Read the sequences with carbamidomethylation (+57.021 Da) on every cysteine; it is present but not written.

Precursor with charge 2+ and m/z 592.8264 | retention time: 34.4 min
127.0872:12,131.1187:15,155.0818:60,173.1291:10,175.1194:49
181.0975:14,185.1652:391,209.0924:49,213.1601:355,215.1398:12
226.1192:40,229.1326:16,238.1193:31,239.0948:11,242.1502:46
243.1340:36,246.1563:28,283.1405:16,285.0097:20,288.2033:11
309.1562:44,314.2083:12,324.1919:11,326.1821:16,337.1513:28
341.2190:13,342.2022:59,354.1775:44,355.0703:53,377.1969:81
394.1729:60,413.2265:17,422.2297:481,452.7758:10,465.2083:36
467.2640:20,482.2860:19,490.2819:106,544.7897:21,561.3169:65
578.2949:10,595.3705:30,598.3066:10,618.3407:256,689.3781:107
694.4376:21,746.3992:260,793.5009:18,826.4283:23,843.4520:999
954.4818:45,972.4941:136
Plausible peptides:
  VLQ[Deamidated]PGAGAIMAR [99%]
PTMs: deamidation on Q3
Chemical formula: C51H89N15O15S
Calculated monoisotopic mass: 1183.6383 Da
Error: -0.1 ppm
Share of listed intensity explained: 86%
Cleavages seen: 10 of 11
From protein: 3-ketoacyl-CoA thiolase, peroxisomal (ACAA1, P09110)
Protein positions: 91-102
Organism: Homo sapiens
Order not shown by the fragments: V1-L2
Fragment annotation: 127.0872 -> int. PG-CO, 155.0818 -> int. PG, 175.1194 -> y1, 185.1652 -> a2, 213.1601 -> b2, 215.1398 -> int. LQ[Deamidated]-CO, 226.1192 -> int. PGA, 229.1326 -> y2-NH3, 242.1502 -> int. GAI, 243.1340 -> int. LQ[Deamidated], 246.1563 -> y2, 283.1405 -> int. PGAG, 314.2083 -> a3, 324.1919 -> b3-H2O, 342.2022 -> b3, 354.1775 -> int. PGAGA, 377.1969 -> y3, 422.2297 -> y9^2, 467.2640 -> int. PGAGAI, 490.2819 -> y4, 561.3169 -> y5, 618.3407 -> y6, 689.3781 -> y7, 746.3992 -> y8, 826.4283 -> y9-NH3, 843.4520 -> y9, 972.4941 -> y10

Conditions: This one is from Homo sapiens. Fragment ions were generated by HCD.